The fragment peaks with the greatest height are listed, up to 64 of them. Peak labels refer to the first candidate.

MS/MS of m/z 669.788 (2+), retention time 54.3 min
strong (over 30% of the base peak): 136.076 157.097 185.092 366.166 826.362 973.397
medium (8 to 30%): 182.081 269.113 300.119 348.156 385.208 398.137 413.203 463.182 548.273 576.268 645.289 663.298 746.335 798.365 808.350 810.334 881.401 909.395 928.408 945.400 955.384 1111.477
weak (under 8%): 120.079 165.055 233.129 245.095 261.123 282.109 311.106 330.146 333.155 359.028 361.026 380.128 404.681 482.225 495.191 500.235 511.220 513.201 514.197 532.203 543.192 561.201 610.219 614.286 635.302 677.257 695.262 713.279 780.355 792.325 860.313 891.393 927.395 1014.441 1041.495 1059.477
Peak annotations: 182.081 y1 +Y; 269.113 y2 +S; 366.166 y3 +P; 513.201 y4 +M[+15.9949]; 261.123 b2 +YP; 348.156 b3 +S; 463.182 b4 +D; 576.268 b5 +I; 663.298 b6 +S; 826.362 b7 +Y; 973.397 b8 +M[+15.9949]; 495.191 y4-H2O; 1014.441 y9-CH4SO; 330.146 b3-H2O; 645.289 b6-H2O; 808.350 b7-H2O; 909.395 b8-CH4SO; 955.384 b8-H2O; 233.129 a2; 548.273 a5; 635.302 a6; 798.365 a7; 945.400 a8; 157.097 int(PS-CO); 185.092 int(PS); 245.095 int(M[+15.9949]P); 282.109 int(PSD-H2O); 300.119 int(PSD); 311.106 int(YM[+15.9949]); 380.128 int(SYM[+15.9949]-H2O); 398.137 int(SYM[+15.9949]); 413.203 int(PSDI); 500.235 int(PSDIS); 511.220 int(ISYM[+15.9949]); 136.076 Y immonium
Peptide: YPSDISYM[+15.9949]PSY
Confidence: 0.98
Modifications: oxidation on M8 | Intensity explained: 79% | Bond coverage: 9 of 10 | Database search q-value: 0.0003 | Protein: Friend leukemia integration 1 transcription factor (FLI1, Q01543) | Species: Homo sapiens | Precursor neutral mass: 1337.561 Da | Residues the ladder does not order: Y1-P2

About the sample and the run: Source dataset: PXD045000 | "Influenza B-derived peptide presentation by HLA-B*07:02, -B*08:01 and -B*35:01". The sample derives from Homo sapiens. Recorded for this sample: strain: C1R.B*35:01; material: B-lymphoblastoid cells; genotype: transfected with HLA-B*35:01; treatment: uninfected; extract: HLA class I peptides immunopurified with W6/32 antibody; fraction: pool 1. No protease step here; the peptides were measured undigested. Data were collected on Q Exactive.